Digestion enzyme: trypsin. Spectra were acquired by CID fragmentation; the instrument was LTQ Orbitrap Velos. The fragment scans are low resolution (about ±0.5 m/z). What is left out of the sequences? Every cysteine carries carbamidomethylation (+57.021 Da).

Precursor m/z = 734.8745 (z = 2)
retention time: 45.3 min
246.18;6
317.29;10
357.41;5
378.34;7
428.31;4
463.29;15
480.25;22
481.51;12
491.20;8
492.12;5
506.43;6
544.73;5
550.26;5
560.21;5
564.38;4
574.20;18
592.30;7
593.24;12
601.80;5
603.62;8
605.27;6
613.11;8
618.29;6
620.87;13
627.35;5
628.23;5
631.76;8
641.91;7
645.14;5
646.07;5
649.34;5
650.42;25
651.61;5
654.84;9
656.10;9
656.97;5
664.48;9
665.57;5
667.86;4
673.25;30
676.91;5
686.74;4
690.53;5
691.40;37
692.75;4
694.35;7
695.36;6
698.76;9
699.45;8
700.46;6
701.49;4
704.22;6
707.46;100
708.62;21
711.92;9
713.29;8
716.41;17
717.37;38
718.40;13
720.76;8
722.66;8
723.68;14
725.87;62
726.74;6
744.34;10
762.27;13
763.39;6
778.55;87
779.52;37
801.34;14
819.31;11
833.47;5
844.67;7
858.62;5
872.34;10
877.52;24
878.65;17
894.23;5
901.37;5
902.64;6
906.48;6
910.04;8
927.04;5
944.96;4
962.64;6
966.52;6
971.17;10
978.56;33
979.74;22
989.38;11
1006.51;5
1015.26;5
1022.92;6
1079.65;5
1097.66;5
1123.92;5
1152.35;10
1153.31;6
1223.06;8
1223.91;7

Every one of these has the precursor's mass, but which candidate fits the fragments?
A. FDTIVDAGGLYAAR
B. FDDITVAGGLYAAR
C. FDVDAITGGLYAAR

B

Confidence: near certain
Fragment matches:
m/z 246.18: y2
m/z 317.29: y3
m/z 480.25: y4
m/z 593.24: y5
m/z 650.42: y6
m/z 707.46: y7
m/z 778.55: y8
m/z 877.52: y9
m/z 978.56: y10
m/z 491.20: b4
m/z 592.30: b5
m/z 691.40: b6
m/z 762.27: b7
m/z 819.31: b8
m/z 989.38: b10
m/z 574.20: b5-18
m/z 673.25: b6-18
m/z 744.34: b7-18
m/z 801.34: b8-18
m/z 564.38: a5
m/z 463.29: a4 or y4-17
m/z 725.87: precursor-18(2+)
m/z 651.61: y6 iso1
m/z 708.62: y7 iso1
m/z 763.39: b7 iso1
m/z 779.52: y8 iso1
m/z 878.65: y9 iso1
m/z 979.74: y10 iso1